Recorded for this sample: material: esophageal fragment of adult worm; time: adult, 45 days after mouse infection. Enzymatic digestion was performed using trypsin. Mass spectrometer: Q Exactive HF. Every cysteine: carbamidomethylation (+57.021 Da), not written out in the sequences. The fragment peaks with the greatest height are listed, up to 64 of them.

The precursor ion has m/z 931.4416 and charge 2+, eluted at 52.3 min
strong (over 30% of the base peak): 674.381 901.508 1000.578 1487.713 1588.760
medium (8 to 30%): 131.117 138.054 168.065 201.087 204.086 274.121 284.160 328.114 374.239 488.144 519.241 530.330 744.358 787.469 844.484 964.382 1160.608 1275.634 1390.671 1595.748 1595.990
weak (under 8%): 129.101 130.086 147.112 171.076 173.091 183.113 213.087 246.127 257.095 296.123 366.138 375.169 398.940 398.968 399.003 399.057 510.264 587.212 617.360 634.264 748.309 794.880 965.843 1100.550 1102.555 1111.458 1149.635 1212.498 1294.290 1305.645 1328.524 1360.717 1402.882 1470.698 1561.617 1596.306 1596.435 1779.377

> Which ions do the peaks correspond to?
147.112 → y1 +K
374.239 → y4 +GGL
530.330 → y6 +GV
617.360 → y7 +S
674.381 → y8 +G
787.469 → y9 +L
844.484 → y10 +G
901.508 → y11 +G
1000.578 → y12 +V
1160.608 → y13 +C
1275.634 → y14 +D
1390.671 → y15 +D
1487.713 → y16 +P
744.358 → y16^2+
1588.760 → y17 +T
794.880 → y17^2+
274.121 → b2 +IC
375.169 → b3 +T
129.101 → y1-H2O
130.086 → y1-NH3
1470.698 → y16-NH3
246.127 → a2
213.087 → int(PD)
328.114 → int(PDD)
488.144 → int(PDDC)
587.212 → int(PDDCV)

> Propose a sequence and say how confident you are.
ICTPDDCVGGLGSGVGGLK
Match confidence: 99%

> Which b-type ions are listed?
b2 and b3.

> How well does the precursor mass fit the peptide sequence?
With a calculated m/z of 931.4428, the error comes to -1.3 ppm.

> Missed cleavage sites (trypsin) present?
There are none.

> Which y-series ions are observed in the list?
y1, y4, y6, y7, y8, y9, y10, y11, y12, y13, y14, y15, y16 and y17.